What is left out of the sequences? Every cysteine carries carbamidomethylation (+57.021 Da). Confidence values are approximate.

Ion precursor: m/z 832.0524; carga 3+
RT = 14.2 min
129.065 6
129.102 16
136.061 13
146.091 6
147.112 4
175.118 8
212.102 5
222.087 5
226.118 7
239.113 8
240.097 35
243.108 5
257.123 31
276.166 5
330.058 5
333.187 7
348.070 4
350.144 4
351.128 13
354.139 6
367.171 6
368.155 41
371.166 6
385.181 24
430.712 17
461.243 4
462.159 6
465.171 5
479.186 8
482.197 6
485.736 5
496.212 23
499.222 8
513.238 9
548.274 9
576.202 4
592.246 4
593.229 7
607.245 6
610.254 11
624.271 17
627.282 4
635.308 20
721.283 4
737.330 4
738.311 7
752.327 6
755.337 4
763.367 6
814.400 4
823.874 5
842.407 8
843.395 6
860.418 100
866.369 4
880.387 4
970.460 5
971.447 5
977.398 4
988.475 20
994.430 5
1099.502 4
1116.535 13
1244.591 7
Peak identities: y1+ (175.118), y2+ (276.166), y3+ (333.187), y4+ (461.243), y5+ (548.274), y6+ (635.308), y7+ (763.367), y8+ (860.418), y8++ (430.712), y9+ (988.475), y10+ (1116.535), y11+ (1244.591), b2+ (240.097), b3+ (368.155), b4+ (496.212), b5+ (624.271), b6+ (752.327), b7+ (880.387), y8-H2O+ (842.407), y8-NH3+ (843.395), y9-H2O+ (970.460), y9-NH3+ (971.447), y9-H2O++ (485.736), y10-NH3+ (1099.502), b2-H2O+ (222.087), b3-H2O+ (350.144), b3-NH3+ (351.128), b4-NH3+ (479.186), b5-NH3+ (607.245), a2+ (212.102), internal QP (226.118), internal QN (243.108), internal QQ (257.123), internal QQN (371.166), internal QQQ (385.181), internal QQQN (499.222), internal QQQQ (513.238)
Best match: [-17.0265]-QQQQQQQQNQQQQPQSSQGTR 0.99
Error: +0.5 ppm
Share of listed intensity explained: 76%
Bond coverage: 17 of 20
Protein: MYND-type zinc finger-containing chromatin reader ZMYND8 (ZMYND8, Q9ULU4)
Location: 840-860
Precursor neutral mass: 2493.135 Da
Residues the ladder does not order: Q1-Q2, Q8-Q10

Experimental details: The analysed material came from Homo sapiens. The digestion used trypsin. Fragment ions were generated by HCD.